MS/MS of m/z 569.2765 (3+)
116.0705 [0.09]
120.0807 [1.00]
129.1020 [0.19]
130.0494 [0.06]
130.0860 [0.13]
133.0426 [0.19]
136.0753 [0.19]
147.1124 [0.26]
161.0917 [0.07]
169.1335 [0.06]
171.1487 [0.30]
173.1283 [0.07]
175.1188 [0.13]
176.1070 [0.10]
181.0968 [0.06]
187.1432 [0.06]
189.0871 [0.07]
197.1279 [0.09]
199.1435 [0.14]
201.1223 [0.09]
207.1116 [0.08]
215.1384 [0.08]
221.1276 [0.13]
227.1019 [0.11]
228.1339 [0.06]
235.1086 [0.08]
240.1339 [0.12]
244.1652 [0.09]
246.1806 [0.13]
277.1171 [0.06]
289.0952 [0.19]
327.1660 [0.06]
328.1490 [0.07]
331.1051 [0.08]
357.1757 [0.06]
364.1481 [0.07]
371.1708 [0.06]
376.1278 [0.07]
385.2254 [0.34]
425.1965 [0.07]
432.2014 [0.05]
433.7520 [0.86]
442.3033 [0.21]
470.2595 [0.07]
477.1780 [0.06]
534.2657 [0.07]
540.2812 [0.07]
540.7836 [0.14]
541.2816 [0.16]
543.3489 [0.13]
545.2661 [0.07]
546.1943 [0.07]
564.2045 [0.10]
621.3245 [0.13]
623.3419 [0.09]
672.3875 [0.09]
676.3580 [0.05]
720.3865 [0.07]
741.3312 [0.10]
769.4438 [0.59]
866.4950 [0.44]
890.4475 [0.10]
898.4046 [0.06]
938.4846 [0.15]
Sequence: STC[Carbamidomethyl]QSFEPPETPVVK
Confidence: 0.99
Modified residues: carbamidomethylation on C3
Chemical formula: C74H116N18O26S
Calculated monoisotopic mass: 1704.8029 Da
Precursor mass error: +2.8 ppm
Cleavages seen: 11 of 14
Observed mass: 1704.808 Da
Residues whose order the peaks leave open: S1-T2, C3-Q4, F6-E7
Explained peaks:
116.0705 [0.09] <?>
120.0807 [1.00] <Imm-F>
129.1020 [0.19] <y(1)-H2O>
130.0494 [0.06] <?>
130.0860 [0.13] <y(1)-NH3>
133.0426 [0.19] <Imm-C(cam)>
136.0753 [0.19] <?>
147.1124 [0.26] <y(1)>
161.0917 [0.07] <a(2)>
169.1335 [0.06] <int(PV-CO)>
171.1487 [0.30] <int(VV-CO)>
173.1283 [0.07] <y(3)²⁺>
175.1188 [0.13] <?>
176.1070 [0.10] <?>
181.0968 [0.06] <?>
187.1432 [0.06] <?>
189.0871 [0.07] <b(2)>
197.1279 [0.09] <int(PV)>
199.1435 [0.14] <int(VV)>
201.1223 [0.09] <?>
207.1116 [0.08] <int(SF-CO)>
215.1384 [0.08] <?>
221.1276 [0.13] <?>
227.1019 [0.11] <int(EP)>
228.1339 [0.06] <?>
235.1086 [0.08] <int(SF)>
240.1339 [0.12] <?>
244.1652 [0.09] <?>
246.1806 [0.13] <y(2)>
277.1171 [0.06] <int(FE)>
289.0952 [0.19] <int(C[Carbamidomethyl]Q)>
327.1660 [0.06] <?>
328.1490 [0.07] <int(PET)>
331.1051 [0.08] <b(3)-H2O>
357.1757 [0.06] <?>
364.1481 [0.07] <int(SFE)>
371.1708 [0.06] <?>
376.1278 [0.07] <int(C[Carbamidomethyl]QS)>
385.2254 [0.34] <y(7)²⁺>
425.1965 [0.07] <?>
432.2014 [0.05] <?>
433.7520 [0.86] <y(8)²⁺>
442.3033 [0.21] <y(4)>
470.2595 [0.07] <?>
477.1780 [0.06] <b(4)>
534.2657 [0.07] <?>
540.2812 [0.07] <?>
540.7836 [0.14] <?>
541.2816 [0.16] <?>
543.3489 [0.13] <y(5)>
545.2661 [0.07] <?>
546.1943 [0.07] <b(5)-H2O>
564.2045 [0.10] <b(5)>
621.3245 [0.13] <int(PPETPV)>
623.3419 [0.09] <int(PETPVV)>
672.3875 [0.09] <y(6)>
676.3580 [0.05] <?>
720.3865 [0.07] <?>
741.3312 [0.10] <?>
769.4438 [0.59] <y(7)>
866.4950 [0.44] <y(8)>
890.4475 [0.10] <?>
898.4046 [0.06] <?>
938.4846 [0.15] <?>

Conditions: Origin (species): Homo sapiens. The sample: material: urine; clinical group: healthy; extract: protein fraction (ultrafiltration retentate, digested); fraction: fraction 3-5; method: LC-MS/MS, Q Exactive. Precursors were fragmented using HCD.